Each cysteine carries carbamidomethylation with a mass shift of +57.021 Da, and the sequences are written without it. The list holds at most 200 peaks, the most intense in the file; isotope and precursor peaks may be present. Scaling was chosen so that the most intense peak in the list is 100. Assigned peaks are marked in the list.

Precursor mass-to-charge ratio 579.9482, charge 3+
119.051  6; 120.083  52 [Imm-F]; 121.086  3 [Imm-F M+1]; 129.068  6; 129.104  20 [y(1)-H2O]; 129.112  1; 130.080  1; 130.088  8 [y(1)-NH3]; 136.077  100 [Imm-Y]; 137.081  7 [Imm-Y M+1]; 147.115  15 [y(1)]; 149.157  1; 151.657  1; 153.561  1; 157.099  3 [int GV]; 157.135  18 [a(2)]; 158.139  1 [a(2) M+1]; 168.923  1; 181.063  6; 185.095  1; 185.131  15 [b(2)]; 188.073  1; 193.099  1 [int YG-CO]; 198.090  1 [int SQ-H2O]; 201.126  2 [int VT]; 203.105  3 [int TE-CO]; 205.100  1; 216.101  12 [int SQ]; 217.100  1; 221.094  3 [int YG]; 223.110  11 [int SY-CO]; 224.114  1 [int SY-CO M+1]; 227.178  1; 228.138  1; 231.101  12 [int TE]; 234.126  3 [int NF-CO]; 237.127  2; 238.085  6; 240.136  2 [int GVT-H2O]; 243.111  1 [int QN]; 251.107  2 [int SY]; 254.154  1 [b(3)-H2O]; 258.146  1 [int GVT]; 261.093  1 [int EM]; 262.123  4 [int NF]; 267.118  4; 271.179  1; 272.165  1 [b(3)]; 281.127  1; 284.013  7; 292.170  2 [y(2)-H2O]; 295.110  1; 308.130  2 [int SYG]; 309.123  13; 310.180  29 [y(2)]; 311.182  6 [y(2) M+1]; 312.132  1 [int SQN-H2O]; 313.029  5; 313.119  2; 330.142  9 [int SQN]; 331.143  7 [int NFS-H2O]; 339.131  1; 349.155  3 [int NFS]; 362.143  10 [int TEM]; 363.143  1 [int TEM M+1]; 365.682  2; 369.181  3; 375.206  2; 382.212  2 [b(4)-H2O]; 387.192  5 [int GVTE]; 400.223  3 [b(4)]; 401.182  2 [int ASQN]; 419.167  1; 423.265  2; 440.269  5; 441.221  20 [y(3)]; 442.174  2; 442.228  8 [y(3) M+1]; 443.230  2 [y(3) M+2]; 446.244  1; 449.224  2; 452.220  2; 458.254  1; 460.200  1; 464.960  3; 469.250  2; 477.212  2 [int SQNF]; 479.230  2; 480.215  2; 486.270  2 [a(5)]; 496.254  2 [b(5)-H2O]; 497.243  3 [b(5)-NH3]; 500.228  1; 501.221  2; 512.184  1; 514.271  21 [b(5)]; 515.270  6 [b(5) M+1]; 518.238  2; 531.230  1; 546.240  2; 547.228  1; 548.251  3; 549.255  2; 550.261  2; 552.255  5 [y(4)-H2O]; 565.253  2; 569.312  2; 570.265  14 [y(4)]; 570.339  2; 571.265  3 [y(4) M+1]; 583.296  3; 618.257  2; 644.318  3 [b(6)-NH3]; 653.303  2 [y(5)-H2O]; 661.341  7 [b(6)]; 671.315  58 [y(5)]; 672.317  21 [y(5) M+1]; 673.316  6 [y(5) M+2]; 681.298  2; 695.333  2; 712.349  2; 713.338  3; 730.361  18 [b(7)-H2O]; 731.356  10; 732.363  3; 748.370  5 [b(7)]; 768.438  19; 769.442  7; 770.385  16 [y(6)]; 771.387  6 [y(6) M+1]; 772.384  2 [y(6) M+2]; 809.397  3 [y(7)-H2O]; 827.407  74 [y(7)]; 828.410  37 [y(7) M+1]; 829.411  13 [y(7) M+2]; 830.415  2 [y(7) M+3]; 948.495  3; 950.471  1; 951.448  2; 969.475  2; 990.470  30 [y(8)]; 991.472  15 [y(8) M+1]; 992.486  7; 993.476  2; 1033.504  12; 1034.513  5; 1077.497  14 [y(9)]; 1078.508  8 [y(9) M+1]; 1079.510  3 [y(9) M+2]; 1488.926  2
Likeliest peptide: LASQNFSYGVTEMYK
Confidence: almost certain, 99%
Modifications: none
Theoretical neutral mass: 1736.8080 Da
Precursor mass error: +8.5 ppm
Protein's organism: Homo sapiens

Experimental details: The sample was prepared from Homo sapiens. Digest: trypsin. These are HCD spectra.